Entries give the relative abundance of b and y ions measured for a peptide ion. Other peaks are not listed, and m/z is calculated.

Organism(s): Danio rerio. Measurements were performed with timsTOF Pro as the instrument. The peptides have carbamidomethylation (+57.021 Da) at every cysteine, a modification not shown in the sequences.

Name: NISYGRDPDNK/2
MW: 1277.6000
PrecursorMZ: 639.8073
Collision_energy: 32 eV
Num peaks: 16
228.134 203 b2
261.156 999 y2
315.166 209 b3
376.183 391 y3
473.235 614 y4
478.230 149 b4
588.262 175 y5
691.352 81 b6
801.385 358 y7
806.379 290 b7
903.432 61 b8
964.448 216 y8
1018.459 236 b9
1051.480 297 y9
1132.502 74 b10
1164.564 324 y10

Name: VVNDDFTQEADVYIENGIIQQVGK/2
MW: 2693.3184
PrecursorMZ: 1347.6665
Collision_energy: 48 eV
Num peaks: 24
204.134 450 y2
303.203 524 y3
313.187 262 b3
428.214 724 b4
431.261 512 y4
543.241 637 b5
559.320 999 y5
672.404 662 y6
690.309 986 b6
785.488 237 y7
791.357 275 b7
842.509 462 y8
919.416 162 b8
956.552 362 y9
1048.458 362 b9
1085.595 512 y10
1119.495 812 b10
1198.679 612 y11
1234.522 437 b11
1333.591 225 b12
1361.742 150 y12
1460.811 487 y13
1496.654 250 b13
1646.875 237 y15

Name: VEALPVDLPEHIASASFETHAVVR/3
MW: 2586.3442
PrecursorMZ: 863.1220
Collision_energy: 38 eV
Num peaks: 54
229.118 196 b2
274.187 26 y2
291.180 6 y5++
300.155 999 b3
341.703 24 y6++
373.256 20 y3
406.225 28 y7++
413.239 173 b4
444.293 11 y4
479.759 22 y8++
510.292 21 b5
523.275 3 y9++
558.793 12 y10++
581.352 10 y5
600.817 10 b11++
602.309 13 y11++
609.361 15 b6
637.828 21 y12++
657.359 16 b12++
682.399 26 y6
692.877 13 b13++
694.370 25 y13++
724.388 27 b7
762.900 29 y14++
771.912 8 b15++
811.442 17 y7
815.428 11 b16++
827.421 4 y15++
837.472 14 b8
875.947 178 y16++
888.962 38 b17++
932.489 90 y17++
934.524 9 b9
953.483 21 b18++
958.510 16 y8
990.003 20 y18++
1004.007 13 b19++
1039.537 31 y19++
1045.542 24 y9
1072.537 17 b20++
1088.063 878 y20++
1108.055 3 b21++
1116.580 18 y10
1144.605 6 y21++
1180.124 34 y22++
1200.626 3 b11
1203.612 13 y11
1207.124 6 b23++
1244.645 13 y23++
1274.649 34 y12
1387.733 10 y13
1524.792 12 y14
1542.816 3 b15
1653.834 3 y15

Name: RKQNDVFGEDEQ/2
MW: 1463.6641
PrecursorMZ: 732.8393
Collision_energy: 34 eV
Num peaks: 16
285.203 946 b2
391.146 131 y3
413.262 250 b3
520.189 158 y4
527.305 131 b4
577.210 394 y5
642.332 999 b5
724.278 434 y6
741.400 670 b6
823.347 118 y7
888.469 736 b7
938.374 118 y8
945.490 276 b8
1074.533 552 b9
1189.560 118 b10
1318.602 486 b11